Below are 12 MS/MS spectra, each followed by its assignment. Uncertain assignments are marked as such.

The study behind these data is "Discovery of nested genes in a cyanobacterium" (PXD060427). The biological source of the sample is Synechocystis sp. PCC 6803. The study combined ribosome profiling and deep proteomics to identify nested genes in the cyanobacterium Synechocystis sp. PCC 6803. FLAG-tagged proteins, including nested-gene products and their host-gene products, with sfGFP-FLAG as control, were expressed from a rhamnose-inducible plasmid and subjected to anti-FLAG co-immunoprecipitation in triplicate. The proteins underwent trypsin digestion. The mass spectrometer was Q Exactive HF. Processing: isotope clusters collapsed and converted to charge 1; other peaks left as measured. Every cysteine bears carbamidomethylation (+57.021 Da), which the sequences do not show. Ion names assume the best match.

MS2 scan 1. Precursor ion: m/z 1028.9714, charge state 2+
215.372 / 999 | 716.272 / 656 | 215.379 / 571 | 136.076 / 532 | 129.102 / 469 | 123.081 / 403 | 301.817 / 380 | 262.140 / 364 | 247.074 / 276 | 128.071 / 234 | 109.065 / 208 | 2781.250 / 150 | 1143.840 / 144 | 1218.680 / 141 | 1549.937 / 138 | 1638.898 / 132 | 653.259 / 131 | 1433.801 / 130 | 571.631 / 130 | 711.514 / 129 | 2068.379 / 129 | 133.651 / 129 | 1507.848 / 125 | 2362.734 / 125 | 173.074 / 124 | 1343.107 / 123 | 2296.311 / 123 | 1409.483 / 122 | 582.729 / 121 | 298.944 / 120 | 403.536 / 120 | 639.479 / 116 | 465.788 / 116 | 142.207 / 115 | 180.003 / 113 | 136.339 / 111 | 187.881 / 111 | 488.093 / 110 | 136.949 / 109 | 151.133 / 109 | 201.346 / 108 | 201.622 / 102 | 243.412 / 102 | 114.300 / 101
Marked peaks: none
Best match: unassigned
Precursor neutral mass: 2055.928 Da

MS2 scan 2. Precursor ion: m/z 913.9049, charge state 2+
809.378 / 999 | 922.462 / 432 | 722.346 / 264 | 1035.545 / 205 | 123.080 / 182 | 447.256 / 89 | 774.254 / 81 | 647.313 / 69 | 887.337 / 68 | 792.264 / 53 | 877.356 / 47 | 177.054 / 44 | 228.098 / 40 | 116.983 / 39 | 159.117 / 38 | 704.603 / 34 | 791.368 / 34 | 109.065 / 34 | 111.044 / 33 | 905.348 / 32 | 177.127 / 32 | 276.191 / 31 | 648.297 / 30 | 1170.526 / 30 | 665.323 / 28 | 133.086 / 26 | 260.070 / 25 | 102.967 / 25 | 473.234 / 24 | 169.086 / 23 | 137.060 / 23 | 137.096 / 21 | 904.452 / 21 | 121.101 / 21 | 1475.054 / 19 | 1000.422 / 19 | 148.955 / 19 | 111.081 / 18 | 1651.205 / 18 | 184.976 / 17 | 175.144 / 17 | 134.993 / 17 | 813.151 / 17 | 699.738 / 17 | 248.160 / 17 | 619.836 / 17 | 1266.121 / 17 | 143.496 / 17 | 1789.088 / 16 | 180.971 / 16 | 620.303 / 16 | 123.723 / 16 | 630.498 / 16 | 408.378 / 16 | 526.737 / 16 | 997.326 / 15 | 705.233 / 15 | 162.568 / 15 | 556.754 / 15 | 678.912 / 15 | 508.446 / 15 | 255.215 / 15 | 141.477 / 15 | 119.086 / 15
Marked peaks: none
Best match: no peptide assigned
Precursor neutral mass: 1825.795 Da

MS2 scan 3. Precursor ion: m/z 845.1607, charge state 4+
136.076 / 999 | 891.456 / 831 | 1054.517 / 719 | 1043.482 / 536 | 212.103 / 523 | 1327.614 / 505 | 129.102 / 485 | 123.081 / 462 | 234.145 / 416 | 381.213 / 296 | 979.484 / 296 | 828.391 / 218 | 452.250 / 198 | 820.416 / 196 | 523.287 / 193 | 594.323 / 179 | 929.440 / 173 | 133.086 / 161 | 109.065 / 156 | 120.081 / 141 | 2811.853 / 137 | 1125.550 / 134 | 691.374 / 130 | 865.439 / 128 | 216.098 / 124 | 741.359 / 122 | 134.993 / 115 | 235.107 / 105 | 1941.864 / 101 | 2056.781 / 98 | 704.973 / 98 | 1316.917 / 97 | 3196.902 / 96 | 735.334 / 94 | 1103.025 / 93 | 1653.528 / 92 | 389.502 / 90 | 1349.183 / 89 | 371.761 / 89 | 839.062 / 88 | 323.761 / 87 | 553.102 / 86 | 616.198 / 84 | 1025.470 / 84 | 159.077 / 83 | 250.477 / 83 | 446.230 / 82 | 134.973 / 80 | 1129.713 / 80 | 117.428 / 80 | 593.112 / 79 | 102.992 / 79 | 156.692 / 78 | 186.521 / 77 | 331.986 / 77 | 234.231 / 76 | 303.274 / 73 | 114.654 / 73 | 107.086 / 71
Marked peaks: y(2) +SK at 234.145 | y(3) +F at 381.213 | y(4) +A at 452.250 | y(5) +A at 523.287 | y(6) +A at 594.323 | y(7) +M[+15.9949] at 741.359 | y(8) +S at 828.391 | y(9) +T at 929.440 | y(10) +N at 1043.482 | b(6) at 691.374 | b(7) +E at 820.416 | b(8) +A at 891.456 | b(8)^2 at 446.230 | b(9) +Y at 1054.517 | b(10) +A at 1125.550 | b(12) +SD at 1327.614 | y(1)-H2O at 129.102 | y(2)-NH3^2 at 109.065 | y(9)-CH4SO at 865.439 | y(10)-CH4SO at 979.484 | y(10)-H2O at 1025.470 | b(20)-NH3^2 at 1103.025 | internal AS at 159.077 | internal PN at 212.103 | internal QS at 216.098 | internal AY at 235.107 | imm(F) at 120.081 | imm(Y) at 136.076
Best match: KTFQSVEAYASDPNPEKLDTINTSM[+15.9949]AAAFSK - 99%
Calculated mass: 3376.6133 Da; Error: +0.1 ppm; Taxon: Synechocystis sp.; Precursor neutral mass: 3376.614 Da

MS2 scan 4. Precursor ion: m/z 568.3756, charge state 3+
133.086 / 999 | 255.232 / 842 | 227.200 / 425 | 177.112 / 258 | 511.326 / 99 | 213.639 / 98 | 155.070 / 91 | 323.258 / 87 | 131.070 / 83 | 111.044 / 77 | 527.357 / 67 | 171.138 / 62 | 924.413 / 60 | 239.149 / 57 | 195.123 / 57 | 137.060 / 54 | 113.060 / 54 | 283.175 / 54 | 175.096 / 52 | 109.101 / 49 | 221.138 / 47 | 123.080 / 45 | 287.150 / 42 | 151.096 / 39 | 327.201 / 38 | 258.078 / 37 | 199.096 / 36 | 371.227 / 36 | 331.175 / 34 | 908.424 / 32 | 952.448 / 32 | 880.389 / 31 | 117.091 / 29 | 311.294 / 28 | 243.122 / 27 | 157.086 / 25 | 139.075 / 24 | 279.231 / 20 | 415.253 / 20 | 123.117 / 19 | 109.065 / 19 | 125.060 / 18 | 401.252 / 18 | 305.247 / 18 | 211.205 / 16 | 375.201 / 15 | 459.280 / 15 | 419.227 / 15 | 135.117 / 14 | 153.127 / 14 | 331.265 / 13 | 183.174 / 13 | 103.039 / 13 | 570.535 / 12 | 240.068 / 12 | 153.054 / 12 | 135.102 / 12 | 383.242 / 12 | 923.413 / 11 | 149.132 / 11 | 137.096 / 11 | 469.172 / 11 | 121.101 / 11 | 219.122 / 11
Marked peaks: none
Best match: unidentified
Precursor neutral mass: 1702.105 Da

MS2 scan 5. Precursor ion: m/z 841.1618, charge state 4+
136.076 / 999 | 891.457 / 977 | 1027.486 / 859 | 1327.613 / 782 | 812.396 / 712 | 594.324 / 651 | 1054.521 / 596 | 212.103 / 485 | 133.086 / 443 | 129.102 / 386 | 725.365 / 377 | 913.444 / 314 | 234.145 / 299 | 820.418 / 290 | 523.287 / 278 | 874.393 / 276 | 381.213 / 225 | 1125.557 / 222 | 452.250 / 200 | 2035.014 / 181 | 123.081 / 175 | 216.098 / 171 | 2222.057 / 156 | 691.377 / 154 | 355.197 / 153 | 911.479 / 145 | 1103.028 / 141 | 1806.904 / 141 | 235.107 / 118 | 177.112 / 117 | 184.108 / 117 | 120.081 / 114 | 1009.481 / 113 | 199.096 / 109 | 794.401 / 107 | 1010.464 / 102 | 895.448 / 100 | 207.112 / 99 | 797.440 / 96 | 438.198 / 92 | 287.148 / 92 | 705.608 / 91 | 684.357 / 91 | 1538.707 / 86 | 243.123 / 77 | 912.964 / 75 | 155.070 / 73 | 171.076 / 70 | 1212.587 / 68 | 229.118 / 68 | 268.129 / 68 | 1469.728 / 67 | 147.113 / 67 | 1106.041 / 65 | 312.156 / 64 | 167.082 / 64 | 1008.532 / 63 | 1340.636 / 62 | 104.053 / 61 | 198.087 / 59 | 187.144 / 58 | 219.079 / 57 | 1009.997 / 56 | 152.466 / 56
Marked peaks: y(1) +K at 147.113 | y(2) +S at 234.145 | y(3) +F at 381.213 | y(4) +A at 452.250 | y(5) +A at 523.287 | y(6) +A at 594.324 | y(7) +M at 725.365 | y(8) +S at 812.396 | y(9) +T at 913.444 | y(10) +N at 1027.486 | y(14) at 1469.728 | y(19) at 2035.014 | b(6) at 691.377 | b(7) +E at 820.418 | b(8) +A at 891.457 | b(9) +Y at 1054.521 | b(10) +A at 1125.557 | b(11) +S at 1212.587 | b(12) +D at 1327.613 | b(14) +PN at 1538.707 | b(20) at 2222.057 | y(1)-H2O at 129.102 | y(10)-H2O at 1009.481 | y(10)-NH3 at 1010.464 | y(17)-NH3 at 1806.904 | b(16)-NH3^2 at 874.393 | b(20)-NH3^2 at 1103.028 | internal PN-CO at 184.108 | internal QS-H2O at 198.087 | internal AY-CO at 207.112 | internal PN at 212.103 | internal QS at 216.098 | internal SM at 219.079 | internal VE at 229.118 | internal AY at 235.107 | internal PEK at 355.197 | internal PNPE at 438.198 | internal PEKLDT at 684.357 | imm(M) at 104.053 | imm(F) at 120.081 | imm(Y) at 136.076
Best match: KTFQSVEAYASDPNPEKLDTINTSMAAAFSK - 99%
Calculated mass: 3360.6184 Da; Error: -0.1 ppm; Taxon: Synechocystis sp.; Precursor neutral mass: 3360.618 Da

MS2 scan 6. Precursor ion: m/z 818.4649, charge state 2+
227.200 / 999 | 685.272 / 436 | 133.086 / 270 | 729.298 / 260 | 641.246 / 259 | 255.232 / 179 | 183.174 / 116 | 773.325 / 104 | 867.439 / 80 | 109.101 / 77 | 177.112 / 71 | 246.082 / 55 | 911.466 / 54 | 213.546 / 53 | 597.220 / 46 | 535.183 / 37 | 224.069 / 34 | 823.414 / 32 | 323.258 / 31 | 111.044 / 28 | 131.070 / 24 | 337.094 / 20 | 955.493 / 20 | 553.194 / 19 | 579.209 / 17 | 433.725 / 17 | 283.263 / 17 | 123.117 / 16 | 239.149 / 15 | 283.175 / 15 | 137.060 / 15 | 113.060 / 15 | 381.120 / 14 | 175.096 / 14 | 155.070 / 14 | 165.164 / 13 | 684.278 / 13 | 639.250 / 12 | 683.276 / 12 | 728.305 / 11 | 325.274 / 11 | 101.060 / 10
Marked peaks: none
Best match: no peptide assigned
Precursor neutral mass: 1634.915 Da

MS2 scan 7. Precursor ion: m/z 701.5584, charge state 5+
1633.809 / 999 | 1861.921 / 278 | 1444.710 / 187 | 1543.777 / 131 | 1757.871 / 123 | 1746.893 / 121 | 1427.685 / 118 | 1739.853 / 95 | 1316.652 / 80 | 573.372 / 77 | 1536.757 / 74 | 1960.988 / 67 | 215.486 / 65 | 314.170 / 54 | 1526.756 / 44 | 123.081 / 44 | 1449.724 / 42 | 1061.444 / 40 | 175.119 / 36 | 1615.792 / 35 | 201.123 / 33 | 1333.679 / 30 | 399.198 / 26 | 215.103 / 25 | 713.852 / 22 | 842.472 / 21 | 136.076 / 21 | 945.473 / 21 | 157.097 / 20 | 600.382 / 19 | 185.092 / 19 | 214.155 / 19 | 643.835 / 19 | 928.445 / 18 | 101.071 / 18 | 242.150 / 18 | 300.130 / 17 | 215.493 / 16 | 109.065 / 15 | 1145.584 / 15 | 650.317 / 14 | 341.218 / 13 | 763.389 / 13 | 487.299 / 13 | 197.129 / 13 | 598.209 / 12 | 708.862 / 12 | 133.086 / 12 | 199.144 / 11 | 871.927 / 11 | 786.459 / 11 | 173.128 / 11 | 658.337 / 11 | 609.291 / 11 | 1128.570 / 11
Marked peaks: y(1) +R at 175.119 | y(5) at 573.372 | y(8) +PGD at 842.472 | y(11)^2 +QCR at 643.835 | y(12) +Y at 1449.724 | y(13) +S at 1536.757 | y(14) +P at 1633.809 | y(15) +I at 1746.893 | y(16) +D at 1861.921 | y(17) +V at 1960.988 | b(2) +QL at 242.150 | b(3) +V at 341.218 | b(8) at 945.473 | b(10) +TV at 1145.584 | b(12) +NG at 1316.652 | b(13) +Q at 1444.710 | b(14) +V at 1543.777 | b(16) +VD at 1757.871 | b(29)^2 at 1615.792 | b(8)-NH3 at 928.445 | b(10)-NH3 at 1128.570 | b(12)-NH3^2 at 650.317 | b(13)-NH3 at 1427.685 | b(13)-H2O^2 at 713.852 | b(14)-NH3 at 1526.756 | b(14)-H2O^2 at 763.389 | b(16)-H2O at 1739.853 | a(1) at 101.071 | a(2) at 214.155 | internal PS-CO at 157.097 | internal TV-CO at 173.128 | internal PS at 185.092 | internal VV at 199.144 | internal TV at 201.123 | internal VD at 215.103 | internal NGQ at 300.130 | internal VVD at 314.170 | internal VNGQ at 399.198 | imm(Y) at 136.076
Best match: QLVCHGHITVNGQVVDIPSYQCRPGDIVSVR - 99%
Calculated mass: 3502.7562 Da; Error: -0.2 ppm; Taxon: Synechocystis sp.; Precursor neutral mass: 3502.756 Da

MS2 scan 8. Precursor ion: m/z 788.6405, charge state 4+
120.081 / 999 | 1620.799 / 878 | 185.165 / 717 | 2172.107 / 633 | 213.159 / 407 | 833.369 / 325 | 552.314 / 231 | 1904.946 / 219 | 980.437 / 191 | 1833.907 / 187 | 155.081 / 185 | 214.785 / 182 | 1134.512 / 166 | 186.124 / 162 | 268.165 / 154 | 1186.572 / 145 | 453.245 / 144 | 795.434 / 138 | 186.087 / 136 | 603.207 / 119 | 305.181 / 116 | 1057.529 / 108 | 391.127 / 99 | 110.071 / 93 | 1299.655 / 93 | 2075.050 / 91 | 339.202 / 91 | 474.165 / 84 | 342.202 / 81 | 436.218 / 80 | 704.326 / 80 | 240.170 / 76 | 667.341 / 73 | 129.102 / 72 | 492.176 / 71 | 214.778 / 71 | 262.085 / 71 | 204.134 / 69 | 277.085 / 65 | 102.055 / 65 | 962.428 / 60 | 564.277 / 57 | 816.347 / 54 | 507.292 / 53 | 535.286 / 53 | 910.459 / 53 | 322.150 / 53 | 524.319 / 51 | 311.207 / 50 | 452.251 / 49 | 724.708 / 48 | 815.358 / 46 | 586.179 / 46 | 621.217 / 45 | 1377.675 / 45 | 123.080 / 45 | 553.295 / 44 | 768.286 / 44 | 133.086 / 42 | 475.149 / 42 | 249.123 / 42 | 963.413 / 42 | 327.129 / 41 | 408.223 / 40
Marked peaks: y(2) +GK at 204.134 | y(3) +T at 305.181 | y(4) +F at 452.251 | y(5) +T at 553.295 | y(6) +N at 667.341 | y(7) +K at 795.434 | y(8) +D at 910.459 | y(9) +F at 1057.529 | y(10) +E at 1186.572 | y(11) +L at 1299.655 | y(14) +PSH at 1620.799 | y(16) +NV at 1833.907 | y(17) +A at 1904.946 | y(19) +GL at 2075.050 | y(20) +P at 2172.107 | y(20)^3 at 724.708 | b(2) +LV at 213.159 | b(3) +E at 342.202 | b(6) +TNM[+15.9949] at 704.326 | b(7) +E at 833.369 | b(8) +F at 980.437 | b(10) +PG at 1134.512 | y(1)-H2O at 129.102 | y(2)-H2O at 186.124 | y(5)-H2O at 535.286 | b(7)-H2O at 815.358 | b(7)-NH3 at 816.347 | b(8)-H2O at 962.428 | b(8)-NH3 at 963.413 | a(2) at 185.165 | internal PG at 155.081 | internal AN at 186.087 | internal TF at 249.123 | internal NM[+15.9949] at 262.085 | internal PGL at 268.165 | internal M[+15.9949]E at 277.085 | internal PSH at 322.150 | internal PGLA at 339.202 | internal NM[+15.9949]E at 391.127 | internal PGLAN at 453.245 | internal ETNM[+15.9949] at 492.176 | internal PGLANV at 552.314 | internal PSHLE at 564.277 | imm(E) at 102.055 | imm(H) at 110.071 | imm(F) at 120.081
Best match: LVETNM[+15.9949]EFPGLANVPSHLEFDKNTFTGK - 99%
Calculated mass: 3150.5332 Da; Error: -0.1 ppm; Taxon: Synechocystis sp.; Precursor neutral mass: 3150.533 Da

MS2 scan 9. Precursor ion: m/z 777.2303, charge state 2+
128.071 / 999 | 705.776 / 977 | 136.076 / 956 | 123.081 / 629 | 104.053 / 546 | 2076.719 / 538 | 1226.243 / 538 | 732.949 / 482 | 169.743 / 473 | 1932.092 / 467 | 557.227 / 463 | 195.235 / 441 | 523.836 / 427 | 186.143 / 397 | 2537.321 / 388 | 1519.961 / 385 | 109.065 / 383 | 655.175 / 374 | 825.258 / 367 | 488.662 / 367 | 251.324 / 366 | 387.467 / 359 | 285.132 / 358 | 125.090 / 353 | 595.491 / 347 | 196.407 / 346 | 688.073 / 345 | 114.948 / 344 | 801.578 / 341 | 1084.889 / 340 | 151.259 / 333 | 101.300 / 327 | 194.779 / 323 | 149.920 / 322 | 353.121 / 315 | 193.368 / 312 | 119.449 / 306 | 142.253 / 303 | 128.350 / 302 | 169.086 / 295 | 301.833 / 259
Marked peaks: none
Best match: no reliable match
Precursor neutral mass: 1552.446 Da

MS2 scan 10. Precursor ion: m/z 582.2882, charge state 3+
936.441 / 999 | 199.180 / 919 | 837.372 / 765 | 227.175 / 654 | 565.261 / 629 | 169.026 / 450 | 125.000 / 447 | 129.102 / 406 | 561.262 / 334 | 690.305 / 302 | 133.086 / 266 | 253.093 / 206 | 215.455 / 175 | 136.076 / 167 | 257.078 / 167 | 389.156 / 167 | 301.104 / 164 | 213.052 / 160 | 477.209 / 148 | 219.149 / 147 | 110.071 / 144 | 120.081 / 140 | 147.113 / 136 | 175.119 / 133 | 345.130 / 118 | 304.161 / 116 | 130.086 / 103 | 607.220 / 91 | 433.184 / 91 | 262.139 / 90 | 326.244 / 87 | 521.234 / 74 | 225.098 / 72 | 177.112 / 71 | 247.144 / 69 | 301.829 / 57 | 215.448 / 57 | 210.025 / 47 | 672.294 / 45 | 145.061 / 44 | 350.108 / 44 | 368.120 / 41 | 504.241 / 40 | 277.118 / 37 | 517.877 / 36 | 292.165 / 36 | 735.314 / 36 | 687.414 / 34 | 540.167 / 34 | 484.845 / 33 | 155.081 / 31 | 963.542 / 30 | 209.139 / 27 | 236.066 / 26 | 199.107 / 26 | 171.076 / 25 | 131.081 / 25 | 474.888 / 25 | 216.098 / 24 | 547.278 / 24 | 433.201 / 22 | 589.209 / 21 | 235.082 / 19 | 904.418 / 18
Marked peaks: none
Best match: no reliable match
Precursor neutral mass: 1743.843 Da

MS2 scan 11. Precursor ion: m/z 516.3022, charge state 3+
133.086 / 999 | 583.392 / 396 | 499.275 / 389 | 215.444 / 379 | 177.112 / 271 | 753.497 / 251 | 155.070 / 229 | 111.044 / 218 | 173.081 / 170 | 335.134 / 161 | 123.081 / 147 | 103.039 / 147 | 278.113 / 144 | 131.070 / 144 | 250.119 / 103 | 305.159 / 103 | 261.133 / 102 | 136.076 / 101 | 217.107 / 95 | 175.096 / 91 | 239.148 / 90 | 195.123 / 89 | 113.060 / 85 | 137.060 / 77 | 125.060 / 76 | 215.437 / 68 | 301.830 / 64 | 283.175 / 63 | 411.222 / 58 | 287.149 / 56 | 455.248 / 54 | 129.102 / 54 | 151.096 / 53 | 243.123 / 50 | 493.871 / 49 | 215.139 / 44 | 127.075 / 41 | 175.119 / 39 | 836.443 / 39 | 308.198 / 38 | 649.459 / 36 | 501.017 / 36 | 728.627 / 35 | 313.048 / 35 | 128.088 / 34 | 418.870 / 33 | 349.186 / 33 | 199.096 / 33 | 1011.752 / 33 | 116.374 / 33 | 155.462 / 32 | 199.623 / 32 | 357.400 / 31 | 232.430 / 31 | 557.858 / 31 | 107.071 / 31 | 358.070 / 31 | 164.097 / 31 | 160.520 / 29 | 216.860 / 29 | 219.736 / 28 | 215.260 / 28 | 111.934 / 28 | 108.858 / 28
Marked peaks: none
Best match: none found
Precursor neutral mass: 1545.885 Da

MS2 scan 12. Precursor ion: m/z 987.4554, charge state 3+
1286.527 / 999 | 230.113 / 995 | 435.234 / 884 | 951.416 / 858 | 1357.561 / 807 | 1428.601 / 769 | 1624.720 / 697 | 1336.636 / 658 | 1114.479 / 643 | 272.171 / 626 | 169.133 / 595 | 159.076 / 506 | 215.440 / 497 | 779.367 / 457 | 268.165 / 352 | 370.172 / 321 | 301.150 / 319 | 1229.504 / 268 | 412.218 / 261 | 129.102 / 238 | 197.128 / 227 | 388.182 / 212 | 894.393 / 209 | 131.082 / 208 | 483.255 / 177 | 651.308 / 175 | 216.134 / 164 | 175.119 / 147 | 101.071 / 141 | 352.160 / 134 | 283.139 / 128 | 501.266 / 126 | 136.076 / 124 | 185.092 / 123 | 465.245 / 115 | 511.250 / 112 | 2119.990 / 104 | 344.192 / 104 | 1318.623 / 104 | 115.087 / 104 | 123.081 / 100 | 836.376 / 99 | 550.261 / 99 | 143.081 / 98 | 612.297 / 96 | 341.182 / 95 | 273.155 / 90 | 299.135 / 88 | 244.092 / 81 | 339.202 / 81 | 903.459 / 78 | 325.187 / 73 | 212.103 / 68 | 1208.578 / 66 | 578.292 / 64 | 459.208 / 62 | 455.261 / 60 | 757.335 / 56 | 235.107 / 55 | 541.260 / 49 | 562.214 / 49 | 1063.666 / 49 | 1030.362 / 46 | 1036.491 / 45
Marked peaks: y(1) +R at 175.119 | y(2) +P at 272.171 | y(3) +Y at 435.234 | y(4) +D at 550.261 | y(5) +T at 651.308 | y(6) +Q at 779.367 | y(7) +D at 894.393 | y(8) +G at 951.416 | y(9) +Y at 1114.479 | y(10) +D at 1229.504 | y(11) +G at 1286.527 | y(12) +A at 1357.561 | y(13) +A at 1428.601 | y(15) +PV at 1624.720 | b(2) +SA at 159.076 | b(3) +A at 230.113 | b(4) +A at 301.150 | b(5) +S at 388.182 | b(6) +I at 501.266 | b(12) at 1208.578 | b(13) +Q at 1336.636 | b(3)-H2O at 212.103 | b(4)-H2O at 283.139 | b(5)-H2O at 370.172 | b(6)-H2O at 483.255 | b(7)-H2O at 612.297 | b(13)-H2O at 1318.623 | a(2) at 131.082 | a(4) at 273.155 | internal AA-CO at 115.087 | internal AA at 143.081 | internal PV-CO at 169.133 | internal PV at 197.128 | internal SK at 216.134 | internal SF at 235.107 | internal DQ at 244.092 | internal PVA at 268.165 | internal QPV at 325.187 | internal PVAA at 339.202 | internal SKQ at 344.192 | internal SIEE at 459.208 | internal PVAAGD at 511.250 | imm(Q) at 101.071 | imm(Y) at 136.076
Best match: SAAASIEESFSKQPVAAGDYGDQTDYPR - 99%
Calculated mass: 2959.3472 Da; Error: -0.9 ppm; Taxon: Synechocystis sp.; Precursor neutral mass: 2959.344 Da